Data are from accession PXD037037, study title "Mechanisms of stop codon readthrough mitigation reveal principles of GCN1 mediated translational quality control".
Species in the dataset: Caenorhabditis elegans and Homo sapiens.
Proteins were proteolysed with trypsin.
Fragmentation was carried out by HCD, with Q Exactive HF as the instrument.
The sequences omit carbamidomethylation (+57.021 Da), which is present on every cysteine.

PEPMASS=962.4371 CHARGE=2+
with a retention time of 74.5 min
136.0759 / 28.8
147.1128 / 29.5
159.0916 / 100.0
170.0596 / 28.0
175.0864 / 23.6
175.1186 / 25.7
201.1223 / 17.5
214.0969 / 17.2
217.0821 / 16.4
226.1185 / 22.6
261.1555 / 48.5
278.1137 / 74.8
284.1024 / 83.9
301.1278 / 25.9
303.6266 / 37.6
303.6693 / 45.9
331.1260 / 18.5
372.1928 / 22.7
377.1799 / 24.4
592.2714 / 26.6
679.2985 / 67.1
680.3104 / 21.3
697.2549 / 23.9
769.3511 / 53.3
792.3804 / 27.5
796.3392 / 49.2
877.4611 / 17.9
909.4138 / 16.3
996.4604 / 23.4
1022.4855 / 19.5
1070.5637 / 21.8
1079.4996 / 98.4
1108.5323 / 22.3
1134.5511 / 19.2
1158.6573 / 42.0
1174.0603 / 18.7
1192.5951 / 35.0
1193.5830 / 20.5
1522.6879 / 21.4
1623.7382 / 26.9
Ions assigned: 147.1128 [y1], 261.1555 [y2], 592.2714 [y4], 679.2985 [y5], 792.3804 [y6], 1022.4855 [y8], 1079.4996 [y9], 1192.5951 [y10], 1522.6879 [y13], 1623.7382 [y14], 301.1278 [b2], 372.1928 [y3-H2O], 284.1024 [b2-NH3], 201.1223 [int(IS)], 217.0821 [int(TD)], 331.1260 [int(NTD)], 159.0916 [Imm-W]
Peptide matches:
* WNTDNTLGTEISW[Oxidation]ENK (prob. 75%)
* other (prob. 25%)